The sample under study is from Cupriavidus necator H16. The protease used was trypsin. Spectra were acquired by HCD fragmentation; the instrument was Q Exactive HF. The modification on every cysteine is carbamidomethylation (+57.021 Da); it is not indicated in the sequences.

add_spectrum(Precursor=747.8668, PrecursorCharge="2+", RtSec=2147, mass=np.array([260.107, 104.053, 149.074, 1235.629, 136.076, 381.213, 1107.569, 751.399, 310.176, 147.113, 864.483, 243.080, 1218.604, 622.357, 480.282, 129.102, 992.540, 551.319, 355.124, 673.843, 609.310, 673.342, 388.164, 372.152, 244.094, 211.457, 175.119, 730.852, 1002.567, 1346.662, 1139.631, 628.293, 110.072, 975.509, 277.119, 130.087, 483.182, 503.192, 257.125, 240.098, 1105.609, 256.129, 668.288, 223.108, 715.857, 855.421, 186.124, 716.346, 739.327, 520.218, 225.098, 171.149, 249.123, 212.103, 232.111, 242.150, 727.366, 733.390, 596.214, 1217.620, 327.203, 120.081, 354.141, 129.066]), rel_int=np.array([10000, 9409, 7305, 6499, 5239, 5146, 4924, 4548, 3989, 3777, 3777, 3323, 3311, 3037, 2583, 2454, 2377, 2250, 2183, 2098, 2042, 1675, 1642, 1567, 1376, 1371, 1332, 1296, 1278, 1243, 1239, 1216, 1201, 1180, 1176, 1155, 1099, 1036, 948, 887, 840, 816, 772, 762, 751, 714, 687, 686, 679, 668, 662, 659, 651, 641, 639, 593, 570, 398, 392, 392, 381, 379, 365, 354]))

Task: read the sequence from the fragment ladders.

At charge 2+, a precursor m/z of 747.8668 gives a neutral mass of 1493.719 Da.

y series, read from the C-terminus, beginning at water plus a proton (19.018):
y1 147.113: +128.095 = K
y2 310.176: +163.063 = Y
y3 381.213: +71.037 = A
y4 480.282: +99.069 = V
y5 551.319: +71.037 = A
y6 622.357: +71.038 = A
y7 751.399: +129.042 = E
y8 864.483: +113.084 = L/I
y9 992.540: +128.057 = Q
y10 1107.569: +115.029 = D
y11 1235.629: +128.060 = Q
What remains between the final y ion and the whole peptide (MH+)? 259.10 = a gap consistent with C(+57.02) + V, or M + Q

With a proton (1.007) as the starting point, the b ladder from the N-terminus reads:
b2 260.107: +259.100 = a gap consistent with C(+57.02) + V, or M + Q
b3 388.164: +128.057 = Q
b4 503.192: +115.028 = D

That gives {259.100}QDQLEAAVAYK; these steps do not settle the rest. Any L could be I.

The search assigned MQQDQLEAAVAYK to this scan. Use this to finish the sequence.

The gap of 259.100 is MQ, calculated 259.099.
The peptide's calculated mass is 1493.718 Da.

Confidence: 99%
Assignments: 104.05 imm M | 129.10 y1-H2O | 130.09 y1-NH3 | 136.08 imm Y | 147.11 y1 | 232.11 a2 | 242.15 internal QL | 243.08 b2-NH3 | 244.09 internal QD | 257.13 internal QQ | 260.11 b2 | 310.18 y2 | 372.15 internal QQD | 381.21 y3 | 388.16 b3 | 480.28 y4 | 503.19 b4 | 551.32 y5 | 609.31 y11-H2O++ | 622.36 y6 | 673.34 y12-H2O++ | 673.84 y12-H2O++ iso1 | 733.39 y7-H2O | 751.40 y7 | 864.48 y8 | 975.51 y9-NH3 | 992.54 y9 | 1107.57 y10 | 1217.62 y11-H2O | 1218.60 y11-NH3 | 1235.63 y11 | 1346.66 y12-NH3